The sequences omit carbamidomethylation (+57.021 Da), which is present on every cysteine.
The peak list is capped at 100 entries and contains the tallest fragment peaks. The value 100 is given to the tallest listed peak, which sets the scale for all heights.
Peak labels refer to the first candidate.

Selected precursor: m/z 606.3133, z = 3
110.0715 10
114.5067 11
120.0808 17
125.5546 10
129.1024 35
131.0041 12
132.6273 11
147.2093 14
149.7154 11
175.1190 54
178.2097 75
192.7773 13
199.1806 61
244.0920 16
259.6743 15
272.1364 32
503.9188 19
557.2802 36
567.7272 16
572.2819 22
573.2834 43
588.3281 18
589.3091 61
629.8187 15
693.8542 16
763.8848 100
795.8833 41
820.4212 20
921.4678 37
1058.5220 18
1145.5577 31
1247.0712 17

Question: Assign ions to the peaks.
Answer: 175.1190 y1 +R | 557.2802 y5 | 921.4678 y9 | 1058.5220 y10 +H | 1145.5577 y11 +S | 573.2834 y11^2 | 629.8187 y12^2 +L | 693.8542 y13^2 +Q | 795.8833 y15^2 +GM[Oxidation] | 763.8848 y15-CH4SO^2 | 199.1806 a2 | 110.0715 Imm-H

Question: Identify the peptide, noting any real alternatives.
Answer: ILGM[Oxidation]QLSHGGHLTHGSR (99%)

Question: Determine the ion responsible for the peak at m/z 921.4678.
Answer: The ion y9 gives the peak at m/z 921.4678; it corresponds to the last 9 residues (GGHLTHGSR), charge 1+.

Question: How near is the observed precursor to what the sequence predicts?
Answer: m/z calculated: 606.3127. Resulting error: +1.0 ppm.

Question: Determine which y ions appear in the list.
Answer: y1, y5, y9, y10, y11, y12, y13 and y15.